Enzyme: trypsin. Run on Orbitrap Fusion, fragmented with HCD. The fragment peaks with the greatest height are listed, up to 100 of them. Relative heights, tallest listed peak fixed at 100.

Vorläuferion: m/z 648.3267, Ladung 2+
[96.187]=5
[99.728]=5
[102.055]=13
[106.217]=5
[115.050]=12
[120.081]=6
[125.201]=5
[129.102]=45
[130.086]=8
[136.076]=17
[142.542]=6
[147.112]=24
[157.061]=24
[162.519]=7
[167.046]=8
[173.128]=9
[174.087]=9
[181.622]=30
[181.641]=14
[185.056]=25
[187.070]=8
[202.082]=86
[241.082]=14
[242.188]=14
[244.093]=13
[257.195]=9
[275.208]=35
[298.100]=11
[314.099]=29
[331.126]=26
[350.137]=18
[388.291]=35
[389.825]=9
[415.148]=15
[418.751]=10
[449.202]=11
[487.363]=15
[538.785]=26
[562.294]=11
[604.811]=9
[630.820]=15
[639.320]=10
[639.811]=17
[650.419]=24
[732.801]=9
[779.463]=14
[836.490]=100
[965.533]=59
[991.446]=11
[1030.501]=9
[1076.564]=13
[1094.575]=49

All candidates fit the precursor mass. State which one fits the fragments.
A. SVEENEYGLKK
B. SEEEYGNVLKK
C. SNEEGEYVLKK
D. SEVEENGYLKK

Pick C, SNEEGEYVLKK. Counting the matched b and y ions gives 4 for A, 5 for B, 13 for C and 4 for D.

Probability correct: 99%
Explained peaks: y7 at 836.49; b2 at 202.08; y8 at 965.53; y9 at 1094.58; y1-H2O at 129.10; y2 at 275.21; y3 at 388.29; b3-NH3 at 314.10; b3 at 331.13; y9-H2O 2+ at 538.79; b2-NH3 at 185.06; y5 at 650.42; y1 at 147.11; int(GEY) at 350.14; Imm-Y at 136.08; precursor-NH3 2+ at 639.81; y4 at 487.36; int(LK) at 242.19; y6 at 779.46; Imm-E at 102.06; int(NE) at 244.09; y9-H2O at 1076.56; int(GEYV) at 449.20; y7 2+ at 418.75; precursor-H2O 2+ at 639.32; y10 2+ at 604.81; a2 at 174.09; y1-NH3 at 130.09; int(EG) at 187.07